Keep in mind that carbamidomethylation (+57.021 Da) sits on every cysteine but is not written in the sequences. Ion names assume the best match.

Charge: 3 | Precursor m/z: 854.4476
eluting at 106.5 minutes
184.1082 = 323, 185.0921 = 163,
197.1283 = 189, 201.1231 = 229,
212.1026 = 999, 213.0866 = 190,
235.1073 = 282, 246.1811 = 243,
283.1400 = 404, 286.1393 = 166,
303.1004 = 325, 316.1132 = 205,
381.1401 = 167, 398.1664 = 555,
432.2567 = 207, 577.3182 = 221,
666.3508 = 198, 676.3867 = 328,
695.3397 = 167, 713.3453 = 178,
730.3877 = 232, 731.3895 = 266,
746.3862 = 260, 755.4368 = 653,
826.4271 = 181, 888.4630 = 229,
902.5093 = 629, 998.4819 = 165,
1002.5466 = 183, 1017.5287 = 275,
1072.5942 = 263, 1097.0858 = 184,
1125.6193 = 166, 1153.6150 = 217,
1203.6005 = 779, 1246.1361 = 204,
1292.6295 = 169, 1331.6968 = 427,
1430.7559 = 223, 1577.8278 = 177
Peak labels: [(246.18, "y2"), (755.44, "y7"), (902.51, "y8"), (1017.53, "y9"), (1203.60, "y11"), (1331.70, "y12"), (666.35, "y12^2"), (1430.76, "y13"), (1577.83, "y14"), (1153.62, "y21^2"), (283.14, "internal-PNA"), (398.17, "internal-PNAD"), (432.26, "internal-FVKG")]
Best candidate: ASPNADTTILFVKGEDFPANNIVK
Probability correct: 90%
Precursor mass error: +1.4 ppm
Observed mass: 2560.321 Da
Residues the ladder does not order: A1-P3, N4-L10, G14-E15, P18-I22, V23-K24

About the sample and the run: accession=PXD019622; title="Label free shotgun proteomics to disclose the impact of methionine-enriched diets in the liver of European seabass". The origin of the sample is Dicentrarchus labrax. The sample: material: liver; time: 85 days of feeding. Proteins were proteolysed with trypsin. Mass spectrometer: Q Exactive.